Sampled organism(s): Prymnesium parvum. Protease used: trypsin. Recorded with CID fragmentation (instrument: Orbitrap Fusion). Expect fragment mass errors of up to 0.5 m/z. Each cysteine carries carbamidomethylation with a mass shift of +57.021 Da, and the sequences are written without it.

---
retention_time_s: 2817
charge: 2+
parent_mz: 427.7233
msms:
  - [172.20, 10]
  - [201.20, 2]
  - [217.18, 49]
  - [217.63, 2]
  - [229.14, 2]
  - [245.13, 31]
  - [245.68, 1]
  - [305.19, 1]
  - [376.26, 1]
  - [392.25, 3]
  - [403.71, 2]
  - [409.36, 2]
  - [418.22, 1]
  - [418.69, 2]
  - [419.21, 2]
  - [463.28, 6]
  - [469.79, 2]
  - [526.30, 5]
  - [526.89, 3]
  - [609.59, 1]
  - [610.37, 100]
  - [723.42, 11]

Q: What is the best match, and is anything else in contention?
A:
1) MIFSAGTK (99%)

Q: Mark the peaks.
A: 305.19 is y3+; 463.28 is y5+; 610.37 is y6+; 723.42 is y7+; 245.13 is b2+; 392.25 is b3+; 217.18 is a2+; 418.69 is precursor-H2O++

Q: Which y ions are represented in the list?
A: y3, y5, y6 and y7.

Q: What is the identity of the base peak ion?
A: m/z 610.37 is due to y6+, that is, the last 6 residues (FSAGTK), charge 1+.

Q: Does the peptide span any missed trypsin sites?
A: Missed cleavages: none.

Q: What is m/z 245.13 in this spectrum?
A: Ion: b2+. m/z: 245.13. Corresponds to the first 2 residues (MI), charge 1+.